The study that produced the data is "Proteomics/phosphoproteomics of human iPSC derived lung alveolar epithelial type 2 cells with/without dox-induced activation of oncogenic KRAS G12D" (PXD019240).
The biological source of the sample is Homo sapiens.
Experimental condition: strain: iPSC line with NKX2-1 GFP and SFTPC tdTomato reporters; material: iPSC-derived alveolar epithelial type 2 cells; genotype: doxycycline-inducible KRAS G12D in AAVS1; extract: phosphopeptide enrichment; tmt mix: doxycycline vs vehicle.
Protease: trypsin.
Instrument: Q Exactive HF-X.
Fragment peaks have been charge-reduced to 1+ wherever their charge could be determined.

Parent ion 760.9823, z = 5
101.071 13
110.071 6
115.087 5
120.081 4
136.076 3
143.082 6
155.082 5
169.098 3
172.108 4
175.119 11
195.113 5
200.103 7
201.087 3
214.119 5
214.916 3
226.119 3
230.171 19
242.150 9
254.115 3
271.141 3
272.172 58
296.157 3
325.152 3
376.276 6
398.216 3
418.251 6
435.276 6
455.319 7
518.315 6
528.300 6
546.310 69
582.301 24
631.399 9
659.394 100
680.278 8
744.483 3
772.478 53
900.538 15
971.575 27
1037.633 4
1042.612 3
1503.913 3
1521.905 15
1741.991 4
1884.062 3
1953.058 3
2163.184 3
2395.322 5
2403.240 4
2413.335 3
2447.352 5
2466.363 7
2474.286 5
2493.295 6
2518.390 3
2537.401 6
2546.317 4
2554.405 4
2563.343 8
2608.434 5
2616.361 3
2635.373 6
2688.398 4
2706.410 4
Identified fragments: 175.119 = y1 +R | 272.172 = y2 +P | 680.278 = y6 | 418.251 = b2 +(tmt)-ST | 546.310 = b3 +Q | 659.394 = b4 +L | 772.478 = b5 +L | 900.538 = b6 +Q | 971.575 = b7 +A | 1042.612 = b8 +A | 398.216 = y4-H3PO4 | 582.301 = y6-H3PO4 | 528.300 = b3-H2O | 518.315 = a3 | 631.399 = a4 | 744.483 = a5 | 115.087 = internal-AA-CO | 143.082 = internal-AA | 172.108 = internal-QA-CO | 200.103 = internal-QA | 201.087 = internal-AE | 214.119 = internal-AAA | 242.150 = internal-QL | 271.141 = internal-QAA | 101.071 = imm Q | 230.171 = whole tag
Suggested sequence: (tmt)-STQLLQAAAAEASLNK(tmt)SK(tmt)S(ph)ATTT(ph)PSGS(ph)PR
Confidence: 15%
Other candidates: (tmt)-STQLLQAAAAEAS(ph)LNK(tmt)SK(tmt)SATTT(ph)PSGS(ph)PR [10%]; (tmt)-STQLLQAAAAEASLNK(tmt)S(ph)K(tmt)SATTT(ph)PSGS(ph)PR [10%]; (tmt)-STQLLQAAAAEASLNK(tmt)SK(tmt)SAT(ph)TT(ph)PSGS(ph)PR [10%]; none of these [55%]
The site of the modification is ambiguous.
Precursor neutral mass: 3799.875 Da